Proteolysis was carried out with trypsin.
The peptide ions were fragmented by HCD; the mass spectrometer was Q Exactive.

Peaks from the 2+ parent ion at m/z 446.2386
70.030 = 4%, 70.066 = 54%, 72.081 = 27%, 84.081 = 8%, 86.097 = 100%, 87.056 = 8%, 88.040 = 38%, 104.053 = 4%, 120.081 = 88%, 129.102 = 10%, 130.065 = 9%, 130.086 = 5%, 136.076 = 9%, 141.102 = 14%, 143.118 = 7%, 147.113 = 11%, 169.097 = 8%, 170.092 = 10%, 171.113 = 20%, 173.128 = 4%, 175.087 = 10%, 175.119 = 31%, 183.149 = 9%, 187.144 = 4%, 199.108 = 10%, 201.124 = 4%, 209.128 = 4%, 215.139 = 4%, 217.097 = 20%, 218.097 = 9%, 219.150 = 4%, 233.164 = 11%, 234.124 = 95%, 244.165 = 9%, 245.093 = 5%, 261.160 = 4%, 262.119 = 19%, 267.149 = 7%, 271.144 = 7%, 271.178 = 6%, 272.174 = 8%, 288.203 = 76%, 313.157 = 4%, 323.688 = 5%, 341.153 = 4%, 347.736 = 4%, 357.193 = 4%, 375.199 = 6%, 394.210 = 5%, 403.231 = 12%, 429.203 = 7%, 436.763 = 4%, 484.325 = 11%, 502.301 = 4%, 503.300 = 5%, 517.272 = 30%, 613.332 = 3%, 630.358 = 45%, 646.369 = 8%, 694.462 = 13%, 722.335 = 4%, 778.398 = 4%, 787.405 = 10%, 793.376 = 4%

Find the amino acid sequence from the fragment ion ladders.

The precursor ion (m/z 446.2386, charge 2+) has a neutral mass of 890.463 Da.

With water plus a proton (19.018) as the starting point, the y ladder from the C-terminus reads:
y1 175.119: +156.101 = R
y2 288.203: +113.084 = L/I
y3 403.231: +115.028 = D
y4 517.272: +114.041 = N
y5 630.358: +113.086 = L/I
Difference between MH+ and the last y ion: 261.11 = possibly F + N

b ions, from the N-terminus, starting at a proton (1.007):
b2 262.119: +261.112 = possibly F + N
b3 375.199: +113.080 = L/I

Together the steps give [261.112]LNDLR, with each open stretch written as its mass. L is written for L/I.

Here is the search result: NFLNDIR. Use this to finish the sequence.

261.112: NF, 261.111 by calculation
Peptide mass: 890.461 Da (calculated).

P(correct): 0.98
Ion assignments:
| m/z | ion |
|---|---|
| 86.097 | imm(L/I) |
| 87.056 | a1 |
| 88.040 | imm(D) |
| 120.081 | imm(F) |
| 175.119 | y1 |
| 233.164 | internal FL-CO |
| 234.124 | a2 |
| 245.093 | b2-NH3 |
| 261.160 | internal FL |
| 262.119 | b2 |
| 271.178 | y2-NH3 |
| 288.203 | y2 |
| 357.193 | b3-H2O |
| 375.199 | b3 |
| 403.231 | y3 |
| 517.272 | y4 |
| 613.332 | y5-NH3 |
| 630.358 | y5 |